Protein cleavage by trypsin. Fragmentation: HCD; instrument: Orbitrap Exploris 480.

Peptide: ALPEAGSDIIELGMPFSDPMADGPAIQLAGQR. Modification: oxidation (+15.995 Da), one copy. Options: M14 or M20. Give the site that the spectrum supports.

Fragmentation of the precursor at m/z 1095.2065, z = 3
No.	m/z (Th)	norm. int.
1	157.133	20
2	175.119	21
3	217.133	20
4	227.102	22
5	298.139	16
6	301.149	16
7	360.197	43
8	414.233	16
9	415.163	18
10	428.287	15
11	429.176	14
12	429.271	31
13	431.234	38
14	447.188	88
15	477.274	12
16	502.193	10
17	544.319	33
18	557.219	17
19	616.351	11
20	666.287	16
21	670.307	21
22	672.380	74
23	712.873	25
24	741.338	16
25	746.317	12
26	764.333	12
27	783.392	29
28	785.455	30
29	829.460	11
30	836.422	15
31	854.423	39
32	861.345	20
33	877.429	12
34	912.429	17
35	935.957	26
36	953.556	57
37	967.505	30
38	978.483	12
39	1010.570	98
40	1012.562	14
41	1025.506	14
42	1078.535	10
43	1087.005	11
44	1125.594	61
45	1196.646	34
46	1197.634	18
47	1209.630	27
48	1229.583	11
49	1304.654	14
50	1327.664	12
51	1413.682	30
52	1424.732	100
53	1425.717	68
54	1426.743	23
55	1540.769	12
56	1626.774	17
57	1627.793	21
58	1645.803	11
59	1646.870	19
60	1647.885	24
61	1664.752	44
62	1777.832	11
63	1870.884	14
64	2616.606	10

Judged by y18 2+ at 935.957, b14 at 1413.682 and y14 at 1424.732, the fit is to M14 and not to M20. Position of the modification: M14. Written out: ALPEAGSDIIELGM[+15.9949]PFSDPMADGPAIQLAGQR.

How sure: 0.99
Peak annotations: 175.119 = y1 | 360.197 = y3 | 431.234 = y4 | 544.319 = y5 | 672.380 = y6 | 785.455 = y7 | 953.556 = y9 | 477.274 = y9 2+ | 1010.570 = y10 | 1125.594 = y11 | 1196.646 = y12 | 1327.664 = y13 | 1424.732 = y14 | 712.873 = y14 2+ | 1626.774 = y16 | 1870.884 = y18 | 935.957 = y18 2+ | 741.338 = b8 | 854.423 = b9 | 967.505 = b10 | 1209.630 = b12 | 1413.682 = b14 | 836.422 = b9-H2O | 1078.535 = b11-H2O | 157.133 = a2 | 227.102 = int(PE) | 298.139 = int(PEA) | 415.163 = int(DPMA) | 447.188 = int(ELGM[+15.9949]) | 557.219 = int(PEAGSD)
Apparently also in the isolation window: TGALAIGSSEAC[+57.0215]MLGGVAAWLR, charge 2, m/z 1096.06; its peaks: 414.233 = b5 | 616.351 = y5 | 829.460 = y8 | 1304.654 = y12